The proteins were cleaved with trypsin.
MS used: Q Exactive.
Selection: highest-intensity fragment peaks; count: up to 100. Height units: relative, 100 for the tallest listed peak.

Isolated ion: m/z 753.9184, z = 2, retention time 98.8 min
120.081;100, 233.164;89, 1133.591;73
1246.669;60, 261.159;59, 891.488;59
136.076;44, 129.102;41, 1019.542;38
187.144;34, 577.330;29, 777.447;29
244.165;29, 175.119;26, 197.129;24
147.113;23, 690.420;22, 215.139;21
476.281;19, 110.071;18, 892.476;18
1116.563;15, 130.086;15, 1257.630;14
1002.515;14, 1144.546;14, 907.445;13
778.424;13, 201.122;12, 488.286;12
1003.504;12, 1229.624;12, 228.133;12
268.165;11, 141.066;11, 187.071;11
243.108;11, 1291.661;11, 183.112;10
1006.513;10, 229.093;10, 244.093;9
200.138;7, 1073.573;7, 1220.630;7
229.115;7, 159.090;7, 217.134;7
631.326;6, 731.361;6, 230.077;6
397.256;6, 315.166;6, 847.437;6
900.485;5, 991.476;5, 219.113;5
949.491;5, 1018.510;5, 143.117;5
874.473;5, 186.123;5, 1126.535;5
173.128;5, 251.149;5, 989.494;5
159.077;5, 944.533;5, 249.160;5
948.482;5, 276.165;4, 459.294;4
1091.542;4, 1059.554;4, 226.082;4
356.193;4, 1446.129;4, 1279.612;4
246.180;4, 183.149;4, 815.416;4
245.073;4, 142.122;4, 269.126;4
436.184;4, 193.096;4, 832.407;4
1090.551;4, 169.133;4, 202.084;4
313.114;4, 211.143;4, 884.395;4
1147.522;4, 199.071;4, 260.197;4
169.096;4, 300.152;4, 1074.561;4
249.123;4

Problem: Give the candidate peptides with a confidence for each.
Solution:
#1 FILNQNSLTSLTR 0.99

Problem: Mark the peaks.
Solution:
mz,ion
120.08,immonium F
233.16,a2
1133.59,y10
1246.67,y11
261.16,b2
891.49,y8
1019.54,y9
187.14,internal-LT-CO
577.33,y5
777.45,y7
175.12,y1
197.13,internal-LT-H2O
690.42,y6
215.14,internal-LT
476.28,y4
1116.56,y10-NH3
1002.52,y9-NH3
201.12,internal-SL
488.29,b4
228.13,internal-LN
243.11,internal-NQ
183.11,internal-SL-H2O
200.14,internal-LN-CO
315.17,internal-NSL
874.47,y8-NH3
173.13,internal-SL-CO
276.17,y2
356.19,internal-LNQ
202.08,internal-NS

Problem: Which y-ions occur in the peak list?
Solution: y1, y2, y4, y5, y6, y7, y8, y9, y10 and y11.

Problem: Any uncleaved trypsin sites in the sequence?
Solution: No.

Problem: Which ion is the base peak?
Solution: m/z 120.081: immonium F, the immonium ion of phenylalanine.

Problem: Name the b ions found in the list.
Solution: b2 and b4.